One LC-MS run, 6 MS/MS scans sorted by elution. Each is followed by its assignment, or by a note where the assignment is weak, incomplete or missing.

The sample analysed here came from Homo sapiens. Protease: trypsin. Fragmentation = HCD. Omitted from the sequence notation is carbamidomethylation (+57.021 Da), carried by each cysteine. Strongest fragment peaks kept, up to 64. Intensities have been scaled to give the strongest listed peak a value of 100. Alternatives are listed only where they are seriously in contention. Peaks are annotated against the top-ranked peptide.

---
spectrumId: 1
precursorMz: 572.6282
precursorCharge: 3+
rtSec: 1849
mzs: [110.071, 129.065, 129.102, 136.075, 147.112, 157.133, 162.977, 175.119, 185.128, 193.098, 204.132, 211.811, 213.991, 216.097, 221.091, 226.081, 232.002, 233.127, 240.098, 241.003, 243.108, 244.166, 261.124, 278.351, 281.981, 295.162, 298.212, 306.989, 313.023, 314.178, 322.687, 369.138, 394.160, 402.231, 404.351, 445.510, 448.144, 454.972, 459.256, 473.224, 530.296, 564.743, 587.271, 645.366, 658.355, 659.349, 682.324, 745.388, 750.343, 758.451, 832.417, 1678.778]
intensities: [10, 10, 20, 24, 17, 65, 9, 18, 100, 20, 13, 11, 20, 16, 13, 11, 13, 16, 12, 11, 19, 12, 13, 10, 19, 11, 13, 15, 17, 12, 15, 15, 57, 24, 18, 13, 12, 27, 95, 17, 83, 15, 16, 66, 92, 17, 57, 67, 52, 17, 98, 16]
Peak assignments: b2 185.13 | y10 832.42 | y5 459.26 | y8 658.36 | y6 530.30 | y9 745.39 | a2 157.13 | y4 402.23 | y1-H2O 129.10 | internal QN 243.11 | y1 147.11 | y15+++ 473.22 | internal SQ 216.10 | b3 298.21 | y2 204.13 | internal GA 129.07
Possible identities:
* LALSQNQQSSGAAGPTGK isolated at M+1: 90%
PTMs: none | Cleavages seen: 10 of 17

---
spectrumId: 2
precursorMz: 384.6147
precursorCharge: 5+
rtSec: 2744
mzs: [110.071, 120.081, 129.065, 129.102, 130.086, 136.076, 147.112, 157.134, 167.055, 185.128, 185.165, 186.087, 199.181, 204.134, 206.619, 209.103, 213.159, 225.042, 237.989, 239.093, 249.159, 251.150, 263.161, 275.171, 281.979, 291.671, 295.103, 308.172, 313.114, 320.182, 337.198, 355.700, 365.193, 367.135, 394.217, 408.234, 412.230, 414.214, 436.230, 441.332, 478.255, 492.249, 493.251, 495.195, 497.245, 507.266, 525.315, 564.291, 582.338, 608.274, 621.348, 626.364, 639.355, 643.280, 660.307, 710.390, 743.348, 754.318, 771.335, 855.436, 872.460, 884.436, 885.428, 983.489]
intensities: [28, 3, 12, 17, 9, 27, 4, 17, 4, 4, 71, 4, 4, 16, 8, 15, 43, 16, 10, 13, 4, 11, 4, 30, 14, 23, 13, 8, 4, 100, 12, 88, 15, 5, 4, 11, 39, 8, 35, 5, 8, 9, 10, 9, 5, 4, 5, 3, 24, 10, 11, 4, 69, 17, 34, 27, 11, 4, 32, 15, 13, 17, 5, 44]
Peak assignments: y7++ 320.18 | y8++ 355.70 | a2 185.17 | y7 639.36 | b8 983.49 | b2 213.16 | y4 412.23 | y3 275.17 | imm. H 110.07 | imm. Y 136.08 | y8 710.39 | y6 582.34 | y6++ 291.67 | internal LA-CO 157.13 | y1-H2O 129.10 | y2 204.13 | b7 855.44 | internal HA 209.10 | internal GGLH 365.19 | internal AG 129.07 | internal LH 251.15 | y1-NH3 130.09 | internal HN(deam)NQ 495.20 | b8++ 492.25 | internal YLH 414.21 | internal GLH 308.17 | y4++ 206.62 | y5 525.32 | internal HN(deam)N 367.14 | y1 147.11 | y5++ 263.16 | y4-H2O 394.22 | b5 626.36 | internal LA 185.13 | internal AGG 186.09
Possible identities:
* VLYLHN(deam)NQLLAGGLHAGK: 50%
* VLYLHNN(deam)QLLAGGLHAGK: 45%
Localization is not certain.

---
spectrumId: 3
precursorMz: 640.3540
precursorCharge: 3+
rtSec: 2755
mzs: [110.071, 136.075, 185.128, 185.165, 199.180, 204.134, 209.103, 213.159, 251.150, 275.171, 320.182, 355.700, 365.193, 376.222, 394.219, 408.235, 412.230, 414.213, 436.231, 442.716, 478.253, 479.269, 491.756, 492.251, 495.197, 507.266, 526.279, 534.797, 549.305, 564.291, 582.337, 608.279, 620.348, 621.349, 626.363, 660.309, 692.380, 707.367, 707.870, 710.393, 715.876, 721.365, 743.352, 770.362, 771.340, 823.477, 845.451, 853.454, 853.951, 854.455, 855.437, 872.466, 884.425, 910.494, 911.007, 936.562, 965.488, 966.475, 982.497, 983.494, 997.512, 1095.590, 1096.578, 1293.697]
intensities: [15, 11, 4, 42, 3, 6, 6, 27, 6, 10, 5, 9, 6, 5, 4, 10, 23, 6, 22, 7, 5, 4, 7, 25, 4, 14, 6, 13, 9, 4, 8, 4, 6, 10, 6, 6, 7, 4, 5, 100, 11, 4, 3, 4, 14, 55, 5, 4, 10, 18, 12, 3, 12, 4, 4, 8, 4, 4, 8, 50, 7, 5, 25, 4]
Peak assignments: y8 710.39 | y9 823.48 | b8 983.49 | a2 185.17 | b2 213.16 | b9 1096.58 | b8++ 492.25 | y4 412.23 | y16++ isotope 854.46 | imm. H 110.07 | b7 855.44 | imm. Y 136.08 | y14++ 715.88 | y3 275.17 | y16++ 853.95 | y8++ 355.70 | y6 582.34 | y10 936.56 | internal YLH 414.21 | internal GGLH 365.19 | internal HA 209.10 | y2 204.13 | internal LH 251.15 | b5 626.36 | y7++ 320.18 | b3 376.22 | y14-NH3++ isotope 707.87 | internal LA 185.13 | y13 1293.70 | b8-NH3 966.48 | y17++ 910.49 | internal HN(deam)NQ 495.20 | b8-H2O 965.49 | y4-H2O 394.22 | y14-NH3++ 707.37
Possible identities:
* VLYLHN(deam)NQLLAGGLHAGK: 50%
* VLYLHNN(deam)QLLAGGLHAGK: 30%
* VLYLHNNQ(deam)LLAGGLHAGK: 20%
Localization is not certain.

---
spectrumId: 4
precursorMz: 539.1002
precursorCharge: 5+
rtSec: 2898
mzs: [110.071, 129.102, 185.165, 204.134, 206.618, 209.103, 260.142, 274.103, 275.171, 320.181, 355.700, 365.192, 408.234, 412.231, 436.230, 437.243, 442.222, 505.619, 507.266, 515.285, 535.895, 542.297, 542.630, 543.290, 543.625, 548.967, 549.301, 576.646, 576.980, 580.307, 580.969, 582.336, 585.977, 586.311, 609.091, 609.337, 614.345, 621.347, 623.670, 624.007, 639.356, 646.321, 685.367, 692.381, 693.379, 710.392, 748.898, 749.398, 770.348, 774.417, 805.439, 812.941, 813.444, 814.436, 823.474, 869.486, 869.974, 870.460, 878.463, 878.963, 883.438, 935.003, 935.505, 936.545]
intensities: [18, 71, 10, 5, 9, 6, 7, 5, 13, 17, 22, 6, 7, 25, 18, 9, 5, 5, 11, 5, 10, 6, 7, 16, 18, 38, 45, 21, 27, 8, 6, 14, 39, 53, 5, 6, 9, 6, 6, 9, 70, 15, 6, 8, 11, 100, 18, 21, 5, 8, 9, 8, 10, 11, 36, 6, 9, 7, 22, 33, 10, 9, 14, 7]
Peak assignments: y8 710.39 | y1-H2O 129.10 | y7 639.36 | b15+++ isotope 586.31 | b15+++ 585.98 | y9 823.47 | b15++ isotope 878.96 | y4 412.23 | b15++ 878.46 | y8++ 355.70 | b13-NH3++ isotope 749.40 | imm. H 110.07 | b14+++ isotope 543.63 | b13-NH3++ 748.90 | y7++ 320.18 | b14+++ 543.29 | b6 646.32 | y6 582.34 | b16++ isotope 935.51 | y3 275.17 | b14++ 814.44 | b16+++ isotope 624.01 | b8++ 437.24 | b16++ 935.00 | y4++ 206.62 | b7 774.42 | b2 260.14 | internal HA 209.10 | internal LHN 365.19 | b16+++ 623.67 | y2 204.13 | internal DSA 274.10
Possible identities:
* MKDSALKVLYLHNNQLLAGGLHAGK: 99%
PTMs: none | Mass error: -1.6 ppm | Cleavages seen: 13 of 24

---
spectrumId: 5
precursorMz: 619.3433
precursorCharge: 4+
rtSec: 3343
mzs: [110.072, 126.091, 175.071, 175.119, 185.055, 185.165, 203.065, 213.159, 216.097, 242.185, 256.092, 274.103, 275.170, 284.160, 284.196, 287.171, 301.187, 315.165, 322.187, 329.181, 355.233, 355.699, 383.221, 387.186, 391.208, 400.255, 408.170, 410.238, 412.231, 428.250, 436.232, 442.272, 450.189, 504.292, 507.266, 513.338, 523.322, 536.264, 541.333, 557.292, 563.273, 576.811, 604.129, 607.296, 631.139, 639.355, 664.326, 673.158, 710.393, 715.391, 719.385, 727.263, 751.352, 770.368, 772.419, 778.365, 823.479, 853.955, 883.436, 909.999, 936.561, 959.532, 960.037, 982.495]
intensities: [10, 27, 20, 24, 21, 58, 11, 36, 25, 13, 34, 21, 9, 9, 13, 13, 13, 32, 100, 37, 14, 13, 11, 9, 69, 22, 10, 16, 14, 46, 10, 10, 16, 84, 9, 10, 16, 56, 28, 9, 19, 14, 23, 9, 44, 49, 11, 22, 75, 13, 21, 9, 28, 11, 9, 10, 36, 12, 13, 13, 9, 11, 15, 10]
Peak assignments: internal LHA 322.19 | y8 710.39 | y7 639.36 | y9 823.48 | b3-H2O 256.09 | imm. K(ac)-NH3 126.09 | b3 274.10 | b2-H2O 185.06 | a2 175.07 | y18++ isotope 960.04 | y4 412.23 | internal ALK(ac) 355.23 | y8++ 355.70 | y14++ 715.39 | y17++ 910.00 | y18++ 959.53 | b2 203.07 | imm. H 110.07 | y10 936.56 | b5 557.29 | y3 275.17 | b4 387.19
Possible identities:
* DSALK(ac)VLYLHNNQLLAGGLHAGK: 99%
PTMs: acetylation on K5 | Mass error: -0.0 ppm | Cleavages seen: 12 of 22

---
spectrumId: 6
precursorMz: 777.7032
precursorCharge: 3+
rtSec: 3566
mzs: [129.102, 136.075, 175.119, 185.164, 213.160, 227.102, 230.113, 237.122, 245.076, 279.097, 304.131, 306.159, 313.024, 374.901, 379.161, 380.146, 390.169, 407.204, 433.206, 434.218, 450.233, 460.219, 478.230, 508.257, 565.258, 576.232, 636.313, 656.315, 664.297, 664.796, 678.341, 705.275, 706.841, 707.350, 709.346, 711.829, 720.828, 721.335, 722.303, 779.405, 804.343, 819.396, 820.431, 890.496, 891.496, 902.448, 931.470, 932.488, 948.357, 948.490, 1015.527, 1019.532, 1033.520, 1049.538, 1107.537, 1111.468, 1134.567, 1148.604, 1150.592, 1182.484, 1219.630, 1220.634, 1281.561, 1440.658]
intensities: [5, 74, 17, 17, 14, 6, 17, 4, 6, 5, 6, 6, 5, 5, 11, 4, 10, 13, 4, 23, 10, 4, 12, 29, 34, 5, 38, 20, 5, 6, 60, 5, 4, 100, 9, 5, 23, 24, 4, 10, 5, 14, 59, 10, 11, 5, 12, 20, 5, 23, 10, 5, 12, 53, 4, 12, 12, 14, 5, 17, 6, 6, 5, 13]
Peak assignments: y6 707.35 | imm. Y 136.08 | y7 820.43 | y9 1049.54 | y5 636.31 | y4 508.26 | y8 948.49 | b11 1182.48 | y1 175.12 | internal TQ 230.11 | y10 1148.60 | y3 407.20 | b10 1111.47 | b5 478.23 | y8-NH3 931.47 | b4 379.16 | internal PEY 390.17 | a5 450.23 | internal ED 245.08 | y11 isotope 1220.63 | internal PE 227.10 | b3-H2O 304.13 | y11 1219.63 | y2 306.16 | b12 1281.56 | b5-H2O 460.22 | b7 722.30
Possible identities:
* ASYGVEDPEYAVTQLAQTTMR isolated at M+1: 90%
PTMs: none | Cleavages seen: 14 of 20